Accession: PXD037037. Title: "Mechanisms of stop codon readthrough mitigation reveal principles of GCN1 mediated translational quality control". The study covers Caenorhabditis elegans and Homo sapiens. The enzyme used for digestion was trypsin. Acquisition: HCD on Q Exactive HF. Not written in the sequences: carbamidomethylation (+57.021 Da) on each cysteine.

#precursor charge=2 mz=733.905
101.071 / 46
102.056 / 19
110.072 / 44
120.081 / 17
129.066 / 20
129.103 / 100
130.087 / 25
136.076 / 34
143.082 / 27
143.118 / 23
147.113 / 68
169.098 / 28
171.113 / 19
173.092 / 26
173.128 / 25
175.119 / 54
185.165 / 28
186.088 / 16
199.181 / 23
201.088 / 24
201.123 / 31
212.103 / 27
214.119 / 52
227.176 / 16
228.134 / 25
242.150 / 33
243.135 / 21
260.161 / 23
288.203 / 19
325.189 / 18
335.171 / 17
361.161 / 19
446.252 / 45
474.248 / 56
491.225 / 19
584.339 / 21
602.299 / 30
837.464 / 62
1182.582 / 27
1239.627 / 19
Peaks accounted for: 175.119 y1, 837.464 y7, 1239.627 y11, 325.189 b3-H2O, 110.072 imm(H)
Sequences that fit:
  KVDSTVPIDISHR	0.90
Mods: none; Formula: C63H107N19O21; Calculated mass: 1465.7889 Da; Backbone bonds with an ion: 3 of 12; Protein's organism: Caenorhabditis elegans; Measured neutral mass: 1465.795 Da